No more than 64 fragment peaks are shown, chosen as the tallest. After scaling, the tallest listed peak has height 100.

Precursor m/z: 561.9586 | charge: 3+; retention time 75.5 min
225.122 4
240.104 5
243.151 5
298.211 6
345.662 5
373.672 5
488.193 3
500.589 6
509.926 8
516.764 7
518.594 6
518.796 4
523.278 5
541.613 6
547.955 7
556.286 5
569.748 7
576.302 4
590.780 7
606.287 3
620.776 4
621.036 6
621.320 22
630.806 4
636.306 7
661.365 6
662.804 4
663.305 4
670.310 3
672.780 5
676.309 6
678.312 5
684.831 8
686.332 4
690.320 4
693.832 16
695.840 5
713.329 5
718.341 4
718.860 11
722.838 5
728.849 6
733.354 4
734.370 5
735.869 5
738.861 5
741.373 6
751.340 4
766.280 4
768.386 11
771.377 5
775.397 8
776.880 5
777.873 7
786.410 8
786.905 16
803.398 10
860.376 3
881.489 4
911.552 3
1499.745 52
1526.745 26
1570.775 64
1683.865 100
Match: LAIQPELLFSTQGTK + a calcium ion in place of two protons (+37.947 Da) (site open) [highly likely, 90%]
Protein match: Outer membrane protein beta-barrel domain-containing protein (Fjoh_0125, A5FNR0) | Residues: 63-77
Annotation:
  1683.87 precursor
  1570.78 y14
  1499.75 y13
  621.32 y6
  693.83 y12++
  768.39 y7
  803.40 b7
  775.40 a7
  684.83 y12-H2O++
  741.37 y13-H2O++
  298.21 b3
  776.88 y14-H2O++
  556.29 precursor-NH3+++
  690.32 b6

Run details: Sample origin: Flavobacterium johnsoniae. The sample: medium: CYE medium. Peptides were produced with trypsin as the protease. The measurements were made on timsTOF Pro.